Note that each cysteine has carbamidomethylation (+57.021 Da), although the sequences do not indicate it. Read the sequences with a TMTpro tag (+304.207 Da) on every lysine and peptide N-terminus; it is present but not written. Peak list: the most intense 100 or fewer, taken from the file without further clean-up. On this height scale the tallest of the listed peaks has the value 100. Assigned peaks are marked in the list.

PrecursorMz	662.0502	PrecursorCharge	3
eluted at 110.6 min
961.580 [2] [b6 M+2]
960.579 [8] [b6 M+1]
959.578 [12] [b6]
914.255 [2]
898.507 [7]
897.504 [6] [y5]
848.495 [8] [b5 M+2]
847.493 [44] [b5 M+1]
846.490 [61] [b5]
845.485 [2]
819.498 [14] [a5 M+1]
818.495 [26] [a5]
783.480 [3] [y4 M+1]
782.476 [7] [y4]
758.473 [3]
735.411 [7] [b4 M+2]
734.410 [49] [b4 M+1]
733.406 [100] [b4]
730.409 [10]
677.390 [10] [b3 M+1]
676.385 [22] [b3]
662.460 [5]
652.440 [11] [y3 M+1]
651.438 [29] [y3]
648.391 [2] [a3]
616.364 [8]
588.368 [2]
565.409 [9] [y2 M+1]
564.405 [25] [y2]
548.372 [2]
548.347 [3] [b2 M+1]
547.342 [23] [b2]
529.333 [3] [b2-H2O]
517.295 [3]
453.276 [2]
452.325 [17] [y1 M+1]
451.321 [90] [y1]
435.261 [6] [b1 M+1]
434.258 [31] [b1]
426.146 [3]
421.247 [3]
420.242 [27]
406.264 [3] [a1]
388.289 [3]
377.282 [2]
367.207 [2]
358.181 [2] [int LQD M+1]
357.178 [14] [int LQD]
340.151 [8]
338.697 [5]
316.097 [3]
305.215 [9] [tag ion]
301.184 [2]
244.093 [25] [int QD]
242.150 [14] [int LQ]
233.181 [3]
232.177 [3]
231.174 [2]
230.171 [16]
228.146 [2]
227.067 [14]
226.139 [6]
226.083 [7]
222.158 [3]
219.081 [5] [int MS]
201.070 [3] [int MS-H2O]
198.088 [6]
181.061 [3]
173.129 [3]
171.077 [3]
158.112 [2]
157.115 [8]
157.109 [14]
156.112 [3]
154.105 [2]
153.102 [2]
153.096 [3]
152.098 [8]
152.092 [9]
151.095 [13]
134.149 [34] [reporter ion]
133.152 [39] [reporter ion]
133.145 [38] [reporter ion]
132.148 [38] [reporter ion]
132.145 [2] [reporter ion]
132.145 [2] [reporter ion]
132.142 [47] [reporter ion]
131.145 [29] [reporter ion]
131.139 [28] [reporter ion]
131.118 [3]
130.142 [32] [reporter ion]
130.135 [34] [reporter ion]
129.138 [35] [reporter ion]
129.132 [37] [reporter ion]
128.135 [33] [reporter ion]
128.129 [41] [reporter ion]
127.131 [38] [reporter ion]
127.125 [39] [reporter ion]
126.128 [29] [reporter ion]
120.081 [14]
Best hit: ELEGLLQDMSIK (99%)
Molecular formula: C75[13C]14H152N16[15N]4O27S
Calculated monoisotopic mass: 1983.1208 Da
Precursor mass error: +4.0 ppm
Bonds covered: 11 of 11
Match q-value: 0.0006
Protein: MIA SH3 domain ER export factor 3 (Mia3, A0ABK0LMS4)
Organism: Rattus norvegicus
Neutral mass: 1983.129 Da
Residues the ladder does not order: none

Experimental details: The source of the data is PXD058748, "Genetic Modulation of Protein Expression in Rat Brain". The sample analysed here came from Rattus norvegicus. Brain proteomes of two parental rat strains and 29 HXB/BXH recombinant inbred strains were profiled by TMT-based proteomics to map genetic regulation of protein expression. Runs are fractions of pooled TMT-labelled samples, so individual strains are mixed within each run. Cleavage enzyme: trypsin. For these measurements the instrument was Orbitrap Fusion and fragmentation was done by HCD.